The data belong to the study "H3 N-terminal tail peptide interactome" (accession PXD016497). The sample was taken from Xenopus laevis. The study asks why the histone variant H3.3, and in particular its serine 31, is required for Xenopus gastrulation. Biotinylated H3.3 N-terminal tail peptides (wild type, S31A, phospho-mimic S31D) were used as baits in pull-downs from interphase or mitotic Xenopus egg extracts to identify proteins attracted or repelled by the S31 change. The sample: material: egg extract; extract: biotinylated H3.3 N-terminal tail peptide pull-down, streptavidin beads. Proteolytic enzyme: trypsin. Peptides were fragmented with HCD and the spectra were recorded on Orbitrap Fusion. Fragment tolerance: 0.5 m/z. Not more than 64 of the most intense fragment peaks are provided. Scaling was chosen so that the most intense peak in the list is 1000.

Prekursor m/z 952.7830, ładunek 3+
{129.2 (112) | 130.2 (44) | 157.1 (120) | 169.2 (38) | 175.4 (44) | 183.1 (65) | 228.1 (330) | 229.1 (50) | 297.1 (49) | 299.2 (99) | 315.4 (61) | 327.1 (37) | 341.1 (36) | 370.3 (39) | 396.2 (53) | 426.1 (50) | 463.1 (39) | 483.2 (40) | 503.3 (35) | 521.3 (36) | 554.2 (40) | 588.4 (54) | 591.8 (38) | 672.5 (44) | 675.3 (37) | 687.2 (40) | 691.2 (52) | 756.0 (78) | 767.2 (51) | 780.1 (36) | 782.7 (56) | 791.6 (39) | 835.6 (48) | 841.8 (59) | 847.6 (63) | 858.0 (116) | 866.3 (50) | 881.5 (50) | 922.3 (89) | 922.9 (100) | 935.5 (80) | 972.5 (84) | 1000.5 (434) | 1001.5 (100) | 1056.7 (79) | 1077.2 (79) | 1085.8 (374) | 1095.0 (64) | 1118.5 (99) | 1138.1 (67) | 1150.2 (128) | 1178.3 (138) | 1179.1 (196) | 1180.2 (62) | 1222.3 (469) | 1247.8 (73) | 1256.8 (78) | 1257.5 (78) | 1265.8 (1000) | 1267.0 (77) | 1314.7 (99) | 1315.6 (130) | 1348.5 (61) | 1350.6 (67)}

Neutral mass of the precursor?
2855.327 Da, found by subtracting 1.00728 from the m/z and multiplying the difference by 3.

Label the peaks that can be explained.
y15++ = 858.0 | y16++ = 922.9 | y18++ = 1000.5 | y20++ = 1085.8 | y21++ = 1150.2 | y22++ = 1178.3 | y23++ = 1222.3 | y24++ = 1265.8 | y26++ = 1350.6 | b2 = 157.1 | b3 = 228.1 | b4 = 327.1 | b8 = 687.2 | y4-H2O = 588.4 | b5-H2O = 396.2 | b6-H2O = 483.2 | a2 = 129.2 | a4 = 299.2

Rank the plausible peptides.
{"VGAVSSGEGLGVEGGETSETNFDAFRQR": "99%"}

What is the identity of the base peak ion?
Ion: y24++. m/z: 1265.8. Corresponds to the last 24 residues (SSGEGLGVEGGETSETNFDAFRQR), charge 2+.

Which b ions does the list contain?
b2, b3, b4 and b8.

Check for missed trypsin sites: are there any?
1 found, after R26.

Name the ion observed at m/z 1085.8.
m/z 1085.8 is assigned as y20++, that is, the last 20 residues (GLGVEGGETSETNFDAFRQR), charge 2+.